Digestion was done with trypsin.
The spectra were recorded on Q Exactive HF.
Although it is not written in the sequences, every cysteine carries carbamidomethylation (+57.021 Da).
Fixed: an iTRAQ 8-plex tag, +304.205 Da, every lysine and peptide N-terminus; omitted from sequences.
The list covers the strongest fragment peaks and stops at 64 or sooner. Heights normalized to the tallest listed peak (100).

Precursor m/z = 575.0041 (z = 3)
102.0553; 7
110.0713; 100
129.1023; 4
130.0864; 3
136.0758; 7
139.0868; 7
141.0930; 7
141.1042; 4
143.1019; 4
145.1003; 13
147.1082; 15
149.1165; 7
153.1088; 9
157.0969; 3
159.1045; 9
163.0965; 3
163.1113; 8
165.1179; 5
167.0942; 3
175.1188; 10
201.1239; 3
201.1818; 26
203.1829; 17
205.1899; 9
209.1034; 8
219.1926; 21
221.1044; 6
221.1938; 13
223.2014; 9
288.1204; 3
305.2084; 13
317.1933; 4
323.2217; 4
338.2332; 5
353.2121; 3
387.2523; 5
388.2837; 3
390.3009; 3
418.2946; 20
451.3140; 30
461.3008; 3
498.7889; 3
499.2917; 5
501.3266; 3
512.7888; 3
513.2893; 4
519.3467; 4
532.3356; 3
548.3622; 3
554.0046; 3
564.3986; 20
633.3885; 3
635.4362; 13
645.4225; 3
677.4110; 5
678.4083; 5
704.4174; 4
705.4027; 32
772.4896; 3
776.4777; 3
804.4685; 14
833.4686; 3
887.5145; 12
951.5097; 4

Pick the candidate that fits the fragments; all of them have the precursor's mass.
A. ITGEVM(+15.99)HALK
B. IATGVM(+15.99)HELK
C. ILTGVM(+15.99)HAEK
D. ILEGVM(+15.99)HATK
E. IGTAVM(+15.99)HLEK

Choice A, ITGEVM(+15.99)HALK. Series b and y, matched ions: 9 for A, 3 for B, 2 for C, 2 for D and 2 for E.

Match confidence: 99%
Marked peaks: 110.0713 [imm. H] | 705.4027 [b4] | 451.3140 [y1] | 564.3986 [y2] | 418.2946 [b1] | 804.4685 [b5] | 635.4362 [y3] | 305.2084 [cleaved tag] | 209.1034 [internal HA] | 102.0553 [imm. E] | 677.4110 [a4] | 951.5097 [b6] | 519.3467 [b2] | 501.3266 [b2-H2O] | 776.4777 [a5] | 390.3009 [a1] | 548.3622 [a3] | 772.4896 [y4]